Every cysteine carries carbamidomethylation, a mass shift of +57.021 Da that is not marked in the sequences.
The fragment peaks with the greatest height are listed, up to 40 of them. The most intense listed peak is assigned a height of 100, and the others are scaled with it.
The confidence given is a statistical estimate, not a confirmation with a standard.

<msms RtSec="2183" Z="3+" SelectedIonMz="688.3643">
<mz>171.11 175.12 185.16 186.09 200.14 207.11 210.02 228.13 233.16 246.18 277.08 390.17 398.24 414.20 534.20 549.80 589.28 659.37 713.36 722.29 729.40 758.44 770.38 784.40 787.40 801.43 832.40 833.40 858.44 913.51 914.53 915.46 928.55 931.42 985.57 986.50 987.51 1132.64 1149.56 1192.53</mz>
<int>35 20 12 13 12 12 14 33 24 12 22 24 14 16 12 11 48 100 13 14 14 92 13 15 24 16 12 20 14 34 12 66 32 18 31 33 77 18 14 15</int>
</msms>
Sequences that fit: {"AVLNPM[Oxidation]AAM[Oxidation]FGGIVGQEVVK": "90%"}
PTMs: oxidation on M6 and oxidation on M9
Chemical formula: C91H151N23O27S2
Mass error: +5.8 ppm
Intensity explained: 53%
Bond coverage: 11 of 19
Order taken from the database: A1-V2, L3-N4, P5-A7, G15-V18, V19-K20
Matched peaks: 659.37 = y6, 758.44 = y7, 987.51 = y19-18(2+), 171.11 = b2, 228.13 = LN internal, 928.55 = y9, 985.57 = y10, 1132.64 = y11, 931.42 = b9, 414.20 = VGQE internal, 1192.53 = b12, 784.40 = b8, 398.24 = b4, 713.36 = b7, 186.09 = GQ internal, 200.14 = LN-28 internal, 246.18 = y2

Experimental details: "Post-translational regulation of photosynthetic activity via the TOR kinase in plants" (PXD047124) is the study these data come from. organism=Nicotiana benthamiana. Experimental condition: material: leaf; treatment: biotin labelling; extract: streptavidin enrichment of biotinylated proteins. Peptides were generated by digestion with trypsin. Measured on Q Exactive (HCD).